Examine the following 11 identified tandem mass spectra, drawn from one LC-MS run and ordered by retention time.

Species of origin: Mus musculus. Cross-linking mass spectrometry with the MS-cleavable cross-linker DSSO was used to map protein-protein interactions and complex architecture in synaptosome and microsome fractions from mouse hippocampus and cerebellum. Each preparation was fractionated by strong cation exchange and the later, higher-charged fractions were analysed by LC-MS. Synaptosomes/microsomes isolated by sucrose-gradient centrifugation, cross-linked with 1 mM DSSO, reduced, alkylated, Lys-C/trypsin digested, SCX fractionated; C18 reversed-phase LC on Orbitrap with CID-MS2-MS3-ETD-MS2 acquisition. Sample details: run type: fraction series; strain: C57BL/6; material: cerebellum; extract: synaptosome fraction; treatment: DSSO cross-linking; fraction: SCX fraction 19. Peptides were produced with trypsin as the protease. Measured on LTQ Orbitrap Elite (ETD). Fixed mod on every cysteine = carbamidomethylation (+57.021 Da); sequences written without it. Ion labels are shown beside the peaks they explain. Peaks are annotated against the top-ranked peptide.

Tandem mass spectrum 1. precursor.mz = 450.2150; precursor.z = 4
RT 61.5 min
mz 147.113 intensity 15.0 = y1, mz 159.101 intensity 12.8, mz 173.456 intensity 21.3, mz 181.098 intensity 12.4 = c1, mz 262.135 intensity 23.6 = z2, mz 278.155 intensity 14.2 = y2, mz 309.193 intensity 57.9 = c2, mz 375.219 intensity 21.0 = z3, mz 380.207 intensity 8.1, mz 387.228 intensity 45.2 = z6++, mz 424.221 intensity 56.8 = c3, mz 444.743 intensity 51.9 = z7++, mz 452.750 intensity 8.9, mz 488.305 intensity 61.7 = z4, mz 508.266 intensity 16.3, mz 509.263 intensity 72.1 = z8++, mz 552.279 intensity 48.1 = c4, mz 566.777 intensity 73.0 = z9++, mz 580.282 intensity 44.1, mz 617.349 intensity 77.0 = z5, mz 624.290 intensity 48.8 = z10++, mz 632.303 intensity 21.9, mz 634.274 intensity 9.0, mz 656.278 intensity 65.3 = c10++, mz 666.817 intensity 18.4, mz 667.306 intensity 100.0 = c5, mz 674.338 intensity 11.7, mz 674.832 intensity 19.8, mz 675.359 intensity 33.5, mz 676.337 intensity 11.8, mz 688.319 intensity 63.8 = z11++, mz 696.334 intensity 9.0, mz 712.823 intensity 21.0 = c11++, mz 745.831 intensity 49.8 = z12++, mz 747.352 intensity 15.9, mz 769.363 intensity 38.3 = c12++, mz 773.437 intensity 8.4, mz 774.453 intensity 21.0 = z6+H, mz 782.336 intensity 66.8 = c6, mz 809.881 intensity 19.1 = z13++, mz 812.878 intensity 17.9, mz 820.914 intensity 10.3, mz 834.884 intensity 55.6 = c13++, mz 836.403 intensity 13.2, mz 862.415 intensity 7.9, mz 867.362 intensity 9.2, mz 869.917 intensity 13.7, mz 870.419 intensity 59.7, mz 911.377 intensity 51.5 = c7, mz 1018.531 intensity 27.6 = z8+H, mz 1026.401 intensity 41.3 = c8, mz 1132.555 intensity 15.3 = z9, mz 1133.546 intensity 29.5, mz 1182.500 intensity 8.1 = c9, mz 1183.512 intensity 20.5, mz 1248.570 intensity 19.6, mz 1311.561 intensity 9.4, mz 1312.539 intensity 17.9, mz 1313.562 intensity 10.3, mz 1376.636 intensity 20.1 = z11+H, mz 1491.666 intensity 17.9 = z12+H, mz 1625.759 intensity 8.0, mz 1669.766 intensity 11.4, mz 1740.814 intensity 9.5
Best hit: YKDQDDEDRELIMK
Confidence: very high

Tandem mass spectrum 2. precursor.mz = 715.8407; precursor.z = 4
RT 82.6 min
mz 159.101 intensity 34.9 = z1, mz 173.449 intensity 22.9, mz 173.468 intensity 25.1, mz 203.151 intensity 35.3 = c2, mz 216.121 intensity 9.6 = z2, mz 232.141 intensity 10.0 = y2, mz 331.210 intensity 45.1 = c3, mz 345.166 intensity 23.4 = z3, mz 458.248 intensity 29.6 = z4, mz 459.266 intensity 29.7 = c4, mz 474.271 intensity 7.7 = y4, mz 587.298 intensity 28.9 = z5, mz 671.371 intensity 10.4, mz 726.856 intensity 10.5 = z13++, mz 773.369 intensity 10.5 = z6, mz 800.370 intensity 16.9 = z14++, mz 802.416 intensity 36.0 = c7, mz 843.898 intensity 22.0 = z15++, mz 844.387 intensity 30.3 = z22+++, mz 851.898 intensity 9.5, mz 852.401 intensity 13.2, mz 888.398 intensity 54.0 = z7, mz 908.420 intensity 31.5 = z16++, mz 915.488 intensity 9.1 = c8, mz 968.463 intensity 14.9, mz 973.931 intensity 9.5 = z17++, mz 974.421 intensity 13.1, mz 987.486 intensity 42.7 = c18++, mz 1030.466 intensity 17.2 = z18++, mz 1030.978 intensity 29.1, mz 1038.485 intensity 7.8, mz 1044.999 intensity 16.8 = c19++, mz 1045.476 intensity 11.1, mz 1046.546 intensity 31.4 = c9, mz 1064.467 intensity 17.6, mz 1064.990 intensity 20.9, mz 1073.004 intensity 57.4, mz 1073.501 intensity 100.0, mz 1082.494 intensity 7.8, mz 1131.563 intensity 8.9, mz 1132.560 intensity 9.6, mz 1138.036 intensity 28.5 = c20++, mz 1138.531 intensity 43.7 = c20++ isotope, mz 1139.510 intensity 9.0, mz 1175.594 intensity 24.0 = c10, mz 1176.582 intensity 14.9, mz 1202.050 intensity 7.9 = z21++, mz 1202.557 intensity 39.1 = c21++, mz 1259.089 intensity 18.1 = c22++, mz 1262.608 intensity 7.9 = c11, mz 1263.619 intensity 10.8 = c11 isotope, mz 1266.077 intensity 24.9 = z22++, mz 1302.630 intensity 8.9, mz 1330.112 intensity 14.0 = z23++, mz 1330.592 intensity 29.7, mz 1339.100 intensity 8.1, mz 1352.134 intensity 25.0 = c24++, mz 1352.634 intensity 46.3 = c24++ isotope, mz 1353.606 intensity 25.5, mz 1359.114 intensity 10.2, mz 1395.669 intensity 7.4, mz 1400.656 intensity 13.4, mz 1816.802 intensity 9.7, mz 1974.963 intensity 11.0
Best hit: KGQQQQSLMESM(+15.99)QPGKPGDWELEGR
Confidence: very high

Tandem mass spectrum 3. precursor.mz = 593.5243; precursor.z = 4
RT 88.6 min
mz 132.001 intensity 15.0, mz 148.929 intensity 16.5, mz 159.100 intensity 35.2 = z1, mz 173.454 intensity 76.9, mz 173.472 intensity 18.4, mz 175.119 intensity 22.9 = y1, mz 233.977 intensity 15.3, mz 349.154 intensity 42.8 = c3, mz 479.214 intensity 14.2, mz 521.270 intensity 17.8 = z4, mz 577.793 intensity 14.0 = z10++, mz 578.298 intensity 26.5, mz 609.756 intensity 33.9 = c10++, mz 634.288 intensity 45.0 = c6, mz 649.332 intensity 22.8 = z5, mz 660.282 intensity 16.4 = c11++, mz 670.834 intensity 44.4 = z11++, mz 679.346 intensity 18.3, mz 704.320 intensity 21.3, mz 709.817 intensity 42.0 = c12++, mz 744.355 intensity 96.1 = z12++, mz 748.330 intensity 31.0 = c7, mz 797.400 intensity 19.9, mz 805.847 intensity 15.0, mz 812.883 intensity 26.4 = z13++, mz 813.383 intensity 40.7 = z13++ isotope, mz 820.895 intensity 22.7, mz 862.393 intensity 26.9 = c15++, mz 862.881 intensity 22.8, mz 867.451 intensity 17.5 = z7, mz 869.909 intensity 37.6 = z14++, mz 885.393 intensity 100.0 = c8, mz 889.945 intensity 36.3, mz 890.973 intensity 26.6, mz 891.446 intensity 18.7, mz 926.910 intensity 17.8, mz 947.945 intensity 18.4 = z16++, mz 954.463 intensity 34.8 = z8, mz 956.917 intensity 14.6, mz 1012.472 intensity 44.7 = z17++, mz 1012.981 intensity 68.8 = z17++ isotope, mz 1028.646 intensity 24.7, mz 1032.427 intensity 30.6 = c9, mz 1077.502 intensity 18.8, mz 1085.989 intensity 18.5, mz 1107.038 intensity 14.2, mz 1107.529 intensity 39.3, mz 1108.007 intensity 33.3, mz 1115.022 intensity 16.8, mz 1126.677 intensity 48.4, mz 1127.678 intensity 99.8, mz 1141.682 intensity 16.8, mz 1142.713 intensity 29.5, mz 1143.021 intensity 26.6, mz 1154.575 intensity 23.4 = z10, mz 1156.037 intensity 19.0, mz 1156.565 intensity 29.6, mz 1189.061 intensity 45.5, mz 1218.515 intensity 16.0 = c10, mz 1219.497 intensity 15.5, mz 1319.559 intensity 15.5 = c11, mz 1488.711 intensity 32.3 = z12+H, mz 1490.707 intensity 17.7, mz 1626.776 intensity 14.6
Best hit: AMEEGVNHM(+15.99)WTVSAFQQHPR
Confidence: very high

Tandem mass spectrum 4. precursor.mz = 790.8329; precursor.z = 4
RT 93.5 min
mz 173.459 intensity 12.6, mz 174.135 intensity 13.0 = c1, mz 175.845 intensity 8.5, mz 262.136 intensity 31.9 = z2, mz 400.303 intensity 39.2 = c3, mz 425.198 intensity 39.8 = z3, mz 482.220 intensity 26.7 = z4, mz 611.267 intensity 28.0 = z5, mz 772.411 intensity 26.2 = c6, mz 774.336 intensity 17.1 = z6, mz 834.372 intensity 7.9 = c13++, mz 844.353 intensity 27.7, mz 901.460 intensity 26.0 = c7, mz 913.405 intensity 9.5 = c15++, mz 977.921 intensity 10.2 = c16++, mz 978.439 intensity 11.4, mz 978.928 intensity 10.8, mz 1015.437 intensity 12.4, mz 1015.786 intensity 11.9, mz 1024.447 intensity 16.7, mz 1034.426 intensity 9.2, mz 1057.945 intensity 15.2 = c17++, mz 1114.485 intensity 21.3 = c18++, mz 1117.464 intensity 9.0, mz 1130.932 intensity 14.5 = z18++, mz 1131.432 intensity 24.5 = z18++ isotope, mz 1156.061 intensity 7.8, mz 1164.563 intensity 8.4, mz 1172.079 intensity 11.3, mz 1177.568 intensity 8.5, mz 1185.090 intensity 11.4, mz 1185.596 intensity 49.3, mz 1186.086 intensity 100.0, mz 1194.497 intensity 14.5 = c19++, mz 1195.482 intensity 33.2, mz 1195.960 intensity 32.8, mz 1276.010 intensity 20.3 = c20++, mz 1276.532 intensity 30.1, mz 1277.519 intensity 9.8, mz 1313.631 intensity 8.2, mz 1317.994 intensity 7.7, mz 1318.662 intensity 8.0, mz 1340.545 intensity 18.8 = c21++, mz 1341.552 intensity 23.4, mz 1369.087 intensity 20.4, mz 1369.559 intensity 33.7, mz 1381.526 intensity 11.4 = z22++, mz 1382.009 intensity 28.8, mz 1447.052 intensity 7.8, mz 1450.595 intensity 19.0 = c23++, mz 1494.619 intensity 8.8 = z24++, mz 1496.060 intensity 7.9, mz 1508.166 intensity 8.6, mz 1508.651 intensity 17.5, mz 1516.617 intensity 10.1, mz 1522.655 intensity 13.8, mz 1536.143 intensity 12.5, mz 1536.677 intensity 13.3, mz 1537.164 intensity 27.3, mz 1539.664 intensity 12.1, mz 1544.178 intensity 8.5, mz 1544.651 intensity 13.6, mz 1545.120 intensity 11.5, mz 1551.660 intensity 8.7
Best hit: RLLDPCEHQCDPETGECLCYEGYMK
Confidence: very high

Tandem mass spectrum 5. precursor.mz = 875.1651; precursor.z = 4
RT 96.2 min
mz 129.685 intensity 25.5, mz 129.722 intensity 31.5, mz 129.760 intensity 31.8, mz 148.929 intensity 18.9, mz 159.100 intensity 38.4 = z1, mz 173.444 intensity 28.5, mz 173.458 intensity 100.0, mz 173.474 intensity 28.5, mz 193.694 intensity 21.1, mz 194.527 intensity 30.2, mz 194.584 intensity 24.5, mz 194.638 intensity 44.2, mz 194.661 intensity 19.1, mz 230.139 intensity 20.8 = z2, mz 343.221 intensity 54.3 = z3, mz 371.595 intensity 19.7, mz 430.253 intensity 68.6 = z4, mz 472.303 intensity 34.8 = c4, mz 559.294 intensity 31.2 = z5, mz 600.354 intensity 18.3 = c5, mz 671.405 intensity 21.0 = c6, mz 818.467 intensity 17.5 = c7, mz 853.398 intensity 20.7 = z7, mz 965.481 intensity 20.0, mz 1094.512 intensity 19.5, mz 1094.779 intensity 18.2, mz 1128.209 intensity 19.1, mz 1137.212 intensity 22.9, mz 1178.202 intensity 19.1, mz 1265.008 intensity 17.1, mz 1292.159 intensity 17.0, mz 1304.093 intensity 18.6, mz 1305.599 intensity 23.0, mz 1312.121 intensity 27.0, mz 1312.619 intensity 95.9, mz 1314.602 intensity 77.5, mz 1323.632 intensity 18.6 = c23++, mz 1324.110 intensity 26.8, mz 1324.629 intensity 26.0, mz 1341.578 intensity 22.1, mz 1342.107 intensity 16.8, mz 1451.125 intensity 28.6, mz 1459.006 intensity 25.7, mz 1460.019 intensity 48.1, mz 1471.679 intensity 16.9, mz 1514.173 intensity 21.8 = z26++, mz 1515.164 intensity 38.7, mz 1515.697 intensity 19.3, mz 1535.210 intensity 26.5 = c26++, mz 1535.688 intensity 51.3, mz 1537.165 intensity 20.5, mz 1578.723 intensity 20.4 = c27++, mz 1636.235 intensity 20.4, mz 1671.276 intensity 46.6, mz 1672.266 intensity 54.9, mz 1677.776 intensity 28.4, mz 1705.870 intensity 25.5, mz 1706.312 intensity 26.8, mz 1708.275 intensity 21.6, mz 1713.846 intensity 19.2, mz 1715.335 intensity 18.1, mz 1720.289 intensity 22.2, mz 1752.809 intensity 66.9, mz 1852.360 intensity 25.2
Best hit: QRVAQAFREGENTQIAEPEACDQMYESLAR
Confidence: high

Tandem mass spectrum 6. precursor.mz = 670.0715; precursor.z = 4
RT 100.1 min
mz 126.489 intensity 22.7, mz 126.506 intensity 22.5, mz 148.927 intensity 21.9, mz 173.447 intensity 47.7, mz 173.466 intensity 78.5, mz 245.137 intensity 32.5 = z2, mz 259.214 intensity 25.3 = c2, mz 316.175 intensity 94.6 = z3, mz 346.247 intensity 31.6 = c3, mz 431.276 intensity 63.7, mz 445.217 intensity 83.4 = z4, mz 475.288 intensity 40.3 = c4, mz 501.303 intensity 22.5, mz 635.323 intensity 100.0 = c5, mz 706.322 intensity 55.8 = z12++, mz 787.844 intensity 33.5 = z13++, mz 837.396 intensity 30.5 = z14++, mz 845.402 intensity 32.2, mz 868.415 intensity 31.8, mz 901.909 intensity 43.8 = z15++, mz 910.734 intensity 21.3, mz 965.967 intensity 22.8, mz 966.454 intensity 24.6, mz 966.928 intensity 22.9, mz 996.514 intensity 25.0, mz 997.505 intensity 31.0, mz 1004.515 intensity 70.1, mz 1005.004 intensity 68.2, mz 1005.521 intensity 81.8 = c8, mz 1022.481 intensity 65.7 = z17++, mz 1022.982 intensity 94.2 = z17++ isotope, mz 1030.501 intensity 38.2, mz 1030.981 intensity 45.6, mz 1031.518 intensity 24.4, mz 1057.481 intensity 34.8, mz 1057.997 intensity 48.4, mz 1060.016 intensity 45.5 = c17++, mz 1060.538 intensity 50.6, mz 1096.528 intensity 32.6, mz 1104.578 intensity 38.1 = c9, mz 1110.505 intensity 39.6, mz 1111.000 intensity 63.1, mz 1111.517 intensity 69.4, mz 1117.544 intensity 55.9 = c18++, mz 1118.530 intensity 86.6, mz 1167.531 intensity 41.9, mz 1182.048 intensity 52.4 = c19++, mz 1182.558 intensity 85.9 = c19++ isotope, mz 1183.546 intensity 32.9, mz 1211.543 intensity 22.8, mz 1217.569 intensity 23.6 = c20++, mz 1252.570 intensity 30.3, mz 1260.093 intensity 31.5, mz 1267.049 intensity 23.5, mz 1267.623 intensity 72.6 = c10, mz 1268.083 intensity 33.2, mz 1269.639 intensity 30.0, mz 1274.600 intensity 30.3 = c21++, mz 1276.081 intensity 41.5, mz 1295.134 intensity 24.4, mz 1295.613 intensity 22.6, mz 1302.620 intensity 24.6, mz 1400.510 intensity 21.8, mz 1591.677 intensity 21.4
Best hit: KLSECLQEVYEPEWPGRDEANK
Confidence: very high

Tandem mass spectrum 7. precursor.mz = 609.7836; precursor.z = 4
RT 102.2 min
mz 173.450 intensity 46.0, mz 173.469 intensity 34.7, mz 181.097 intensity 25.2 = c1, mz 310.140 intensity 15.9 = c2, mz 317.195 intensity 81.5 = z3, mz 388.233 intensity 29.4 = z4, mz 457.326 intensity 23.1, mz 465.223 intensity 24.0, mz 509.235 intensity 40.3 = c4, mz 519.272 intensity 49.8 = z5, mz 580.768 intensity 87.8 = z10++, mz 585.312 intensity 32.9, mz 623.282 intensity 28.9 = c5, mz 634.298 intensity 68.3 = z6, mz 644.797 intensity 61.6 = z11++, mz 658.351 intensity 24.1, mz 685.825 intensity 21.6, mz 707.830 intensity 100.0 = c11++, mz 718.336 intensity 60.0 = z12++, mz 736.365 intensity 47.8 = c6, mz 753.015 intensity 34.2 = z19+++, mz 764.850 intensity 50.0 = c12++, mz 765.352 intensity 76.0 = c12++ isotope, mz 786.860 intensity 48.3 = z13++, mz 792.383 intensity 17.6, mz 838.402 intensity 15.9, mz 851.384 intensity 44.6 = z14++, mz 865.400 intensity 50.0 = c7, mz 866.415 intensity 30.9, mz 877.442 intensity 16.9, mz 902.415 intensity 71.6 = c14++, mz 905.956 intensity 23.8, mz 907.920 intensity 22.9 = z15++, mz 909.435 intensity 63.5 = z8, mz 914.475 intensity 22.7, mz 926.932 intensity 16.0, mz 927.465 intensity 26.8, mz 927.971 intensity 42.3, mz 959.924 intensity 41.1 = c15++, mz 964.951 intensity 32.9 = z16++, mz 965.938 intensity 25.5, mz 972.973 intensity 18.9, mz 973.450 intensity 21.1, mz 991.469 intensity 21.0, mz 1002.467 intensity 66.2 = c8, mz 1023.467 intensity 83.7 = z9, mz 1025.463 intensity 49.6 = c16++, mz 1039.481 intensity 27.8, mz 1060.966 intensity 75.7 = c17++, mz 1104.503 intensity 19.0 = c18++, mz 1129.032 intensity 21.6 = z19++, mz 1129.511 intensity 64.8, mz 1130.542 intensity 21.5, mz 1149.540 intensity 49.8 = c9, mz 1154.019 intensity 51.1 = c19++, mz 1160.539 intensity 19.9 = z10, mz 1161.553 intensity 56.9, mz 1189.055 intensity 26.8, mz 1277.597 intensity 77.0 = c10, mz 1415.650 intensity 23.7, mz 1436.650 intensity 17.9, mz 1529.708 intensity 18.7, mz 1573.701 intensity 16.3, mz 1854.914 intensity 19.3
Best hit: YEAQNLEHFQHNFQDMASVK
Confidence: very high

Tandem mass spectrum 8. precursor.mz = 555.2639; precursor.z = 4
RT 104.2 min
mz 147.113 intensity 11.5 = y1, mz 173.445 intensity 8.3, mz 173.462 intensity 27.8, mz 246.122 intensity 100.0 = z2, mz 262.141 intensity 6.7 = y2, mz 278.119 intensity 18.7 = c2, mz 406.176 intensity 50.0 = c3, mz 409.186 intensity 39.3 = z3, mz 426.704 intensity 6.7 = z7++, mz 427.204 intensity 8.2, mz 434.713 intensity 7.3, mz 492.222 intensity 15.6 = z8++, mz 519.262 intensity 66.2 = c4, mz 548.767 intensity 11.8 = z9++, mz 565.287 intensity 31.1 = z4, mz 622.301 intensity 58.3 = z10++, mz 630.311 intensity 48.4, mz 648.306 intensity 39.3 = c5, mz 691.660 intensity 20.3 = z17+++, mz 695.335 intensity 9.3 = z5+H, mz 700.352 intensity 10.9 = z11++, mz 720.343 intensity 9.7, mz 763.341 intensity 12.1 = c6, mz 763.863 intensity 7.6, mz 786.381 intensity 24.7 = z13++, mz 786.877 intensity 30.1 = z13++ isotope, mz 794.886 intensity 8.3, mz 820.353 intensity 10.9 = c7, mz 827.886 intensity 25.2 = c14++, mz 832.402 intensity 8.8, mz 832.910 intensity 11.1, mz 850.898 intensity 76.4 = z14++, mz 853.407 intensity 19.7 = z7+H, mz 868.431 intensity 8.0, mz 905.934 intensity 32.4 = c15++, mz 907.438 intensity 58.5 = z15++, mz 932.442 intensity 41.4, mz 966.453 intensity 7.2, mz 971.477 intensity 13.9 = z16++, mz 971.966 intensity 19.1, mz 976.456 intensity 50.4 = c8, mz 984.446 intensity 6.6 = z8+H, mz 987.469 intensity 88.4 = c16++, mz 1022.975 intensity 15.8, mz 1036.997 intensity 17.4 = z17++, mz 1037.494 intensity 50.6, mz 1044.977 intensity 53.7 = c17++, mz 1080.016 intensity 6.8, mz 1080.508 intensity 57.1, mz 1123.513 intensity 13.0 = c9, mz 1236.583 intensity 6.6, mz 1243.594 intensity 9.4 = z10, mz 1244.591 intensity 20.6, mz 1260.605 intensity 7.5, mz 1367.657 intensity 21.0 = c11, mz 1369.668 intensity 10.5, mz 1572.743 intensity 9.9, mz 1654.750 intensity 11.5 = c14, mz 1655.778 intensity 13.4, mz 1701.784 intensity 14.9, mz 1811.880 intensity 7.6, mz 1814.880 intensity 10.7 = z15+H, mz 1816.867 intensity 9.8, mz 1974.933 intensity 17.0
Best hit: EMQLEDGRFLMSAERYDK
Confidence: very high

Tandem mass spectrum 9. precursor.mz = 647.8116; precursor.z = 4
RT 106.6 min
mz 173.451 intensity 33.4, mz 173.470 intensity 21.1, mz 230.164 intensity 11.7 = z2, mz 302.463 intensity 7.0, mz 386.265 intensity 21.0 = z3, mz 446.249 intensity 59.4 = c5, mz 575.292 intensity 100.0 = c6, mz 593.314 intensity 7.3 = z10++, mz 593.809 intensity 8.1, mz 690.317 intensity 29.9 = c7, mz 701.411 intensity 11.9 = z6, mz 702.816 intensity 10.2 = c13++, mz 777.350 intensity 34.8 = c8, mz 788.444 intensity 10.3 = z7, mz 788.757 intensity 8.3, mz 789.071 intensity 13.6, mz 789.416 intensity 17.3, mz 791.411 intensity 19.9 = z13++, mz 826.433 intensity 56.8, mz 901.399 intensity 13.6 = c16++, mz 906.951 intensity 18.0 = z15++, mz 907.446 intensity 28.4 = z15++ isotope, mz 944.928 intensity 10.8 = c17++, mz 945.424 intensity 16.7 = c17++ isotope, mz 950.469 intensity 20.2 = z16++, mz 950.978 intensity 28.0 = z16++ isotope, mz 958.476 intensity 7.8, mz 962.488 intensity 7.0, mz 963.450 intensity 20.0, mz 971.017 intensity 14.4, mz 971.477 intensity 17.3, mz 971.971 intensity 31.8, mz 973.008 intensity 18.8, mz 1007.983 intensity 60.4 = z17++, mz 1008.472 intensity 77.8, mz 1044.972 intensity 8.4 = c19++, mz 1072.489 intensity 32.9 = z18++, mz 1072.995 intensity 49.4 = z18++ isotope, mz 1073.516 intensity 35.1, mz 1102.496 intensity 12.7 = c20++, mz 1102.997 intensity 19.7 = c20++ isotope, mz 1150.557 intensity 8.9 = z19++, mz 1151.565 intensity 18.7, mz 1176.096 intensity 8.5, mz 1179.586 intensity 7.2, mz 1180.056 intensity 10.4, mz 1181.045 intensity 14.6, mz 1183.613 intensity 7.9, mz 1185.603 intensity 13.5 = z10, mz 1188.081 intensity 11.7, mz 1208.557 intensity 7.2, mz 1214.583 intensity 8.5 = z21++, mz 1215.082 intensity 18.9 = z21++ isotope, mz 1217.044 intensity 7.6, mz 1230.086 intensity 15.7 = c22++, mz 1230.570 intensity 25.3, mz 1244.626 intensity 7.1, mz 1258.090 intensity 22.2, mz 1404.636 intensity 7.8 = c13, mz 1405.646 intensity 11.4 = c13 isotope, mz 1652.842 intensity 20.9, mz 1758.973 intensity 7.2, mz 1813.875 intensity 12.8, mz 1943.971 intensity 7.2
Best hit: SGAGREDSACIPWAYYSTVDRVK
Confidence: very high

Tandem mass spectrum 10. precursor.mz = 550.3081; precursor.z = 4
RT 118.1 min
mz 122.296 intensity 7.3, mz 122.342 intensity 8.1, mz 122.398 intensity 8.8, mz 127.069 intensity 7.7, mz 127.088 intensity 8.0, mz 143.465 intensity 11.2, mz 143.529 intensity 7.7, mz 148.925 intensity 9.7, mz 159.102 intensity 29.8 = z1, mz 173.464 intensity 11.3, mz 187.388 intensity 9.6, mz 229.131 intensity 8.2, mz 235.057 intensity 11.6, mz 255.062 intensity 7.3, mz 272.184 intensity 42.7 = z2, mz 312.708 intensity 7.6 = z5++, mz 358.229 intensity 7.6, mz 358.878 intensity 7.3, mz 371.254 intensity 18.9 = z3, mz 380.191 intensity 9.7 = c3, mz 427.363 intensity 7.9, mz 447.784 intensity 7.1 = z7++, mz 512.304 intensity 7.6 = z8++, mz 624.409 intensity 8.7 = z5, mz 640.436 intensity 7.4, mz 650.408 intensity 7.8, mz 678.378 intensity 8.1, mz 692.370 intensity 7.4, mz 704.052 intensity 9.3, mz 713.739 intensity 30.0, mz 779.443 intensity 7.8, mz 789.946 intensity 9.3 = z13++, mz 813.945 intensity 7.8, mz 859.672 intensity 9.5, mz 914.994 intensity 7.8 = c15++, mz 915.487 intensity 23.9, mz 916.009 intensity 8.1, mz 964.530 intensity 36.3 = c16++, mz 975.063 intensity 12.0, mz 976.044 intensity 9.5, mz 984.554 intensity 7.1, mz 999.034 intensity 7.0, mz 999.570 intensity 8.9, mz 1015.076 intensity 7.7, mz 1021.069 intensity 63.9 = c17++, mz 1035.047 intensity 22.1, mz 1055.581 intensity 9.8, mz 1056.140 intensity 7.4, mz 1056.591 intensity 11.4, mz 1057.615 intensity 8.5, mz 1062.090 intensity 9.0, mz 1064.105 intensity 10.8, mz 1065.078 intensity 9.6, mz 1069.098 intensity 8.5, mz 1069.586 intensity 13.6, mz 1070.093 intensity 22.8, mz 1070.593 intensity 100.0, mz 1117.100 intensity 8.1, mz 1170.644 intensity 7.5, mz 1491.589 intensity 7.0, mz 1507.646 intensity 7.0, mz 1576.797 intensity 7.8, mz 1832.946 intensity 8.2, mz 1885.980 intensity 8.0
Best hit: AYQQILDVLDENRRPVLR
Confidence: high

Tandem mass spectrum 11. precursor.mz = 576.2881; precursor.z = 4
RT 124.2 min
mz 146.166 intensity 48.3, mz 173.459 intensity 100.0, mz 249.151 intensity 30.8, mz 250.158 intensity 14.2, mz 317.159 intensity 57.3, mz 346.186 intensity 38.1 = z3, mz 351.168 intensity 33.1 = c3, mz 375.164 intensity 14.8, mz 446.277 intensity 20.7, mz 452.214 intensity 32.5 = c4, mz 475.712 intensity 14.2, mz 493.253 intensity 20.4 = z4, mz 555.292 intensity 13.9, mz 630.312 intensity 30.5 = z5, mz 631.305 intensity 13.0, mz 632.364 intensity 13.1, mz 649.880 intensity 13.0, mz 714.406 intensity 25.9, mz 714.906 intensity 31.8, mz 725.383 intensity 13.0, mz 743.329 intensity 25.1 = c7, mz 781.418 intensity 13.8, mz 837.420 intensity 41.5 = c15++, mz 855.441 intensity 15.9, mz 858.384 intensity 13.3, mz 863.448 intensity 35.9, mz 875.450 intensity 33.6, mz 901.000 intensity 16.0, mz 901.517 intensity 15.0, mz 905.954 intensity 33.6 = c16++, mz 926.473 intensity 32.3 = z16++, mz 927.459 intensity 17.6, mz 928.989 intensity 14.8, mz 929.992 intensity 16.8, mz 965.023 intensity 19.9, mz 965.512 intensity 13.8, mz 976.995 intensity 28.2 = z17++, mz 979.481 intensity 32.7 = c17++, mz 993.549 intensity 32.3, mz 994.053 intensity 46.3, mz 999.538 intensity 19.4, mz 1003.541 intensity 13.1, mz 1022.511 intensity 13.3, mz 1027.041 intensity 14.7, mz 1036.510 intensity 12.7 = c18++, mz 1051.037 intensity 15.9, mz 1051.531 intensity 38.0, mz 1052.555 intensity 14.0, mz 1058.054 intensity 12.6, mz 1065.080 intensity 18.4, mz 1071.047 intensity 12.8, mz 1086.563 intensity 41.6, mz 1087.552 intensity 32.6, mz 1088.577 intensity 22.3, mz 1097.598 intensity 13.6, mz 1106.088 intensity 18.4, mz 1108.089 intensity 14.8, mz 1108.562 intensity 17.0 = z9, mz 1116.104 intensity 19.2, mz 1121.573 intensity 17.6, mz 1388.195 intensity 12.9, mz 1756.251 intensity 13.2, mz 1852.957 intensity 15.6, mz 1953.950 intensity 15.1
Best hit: FEGTGFSNIPQLIDHHFNTK
Confidence: high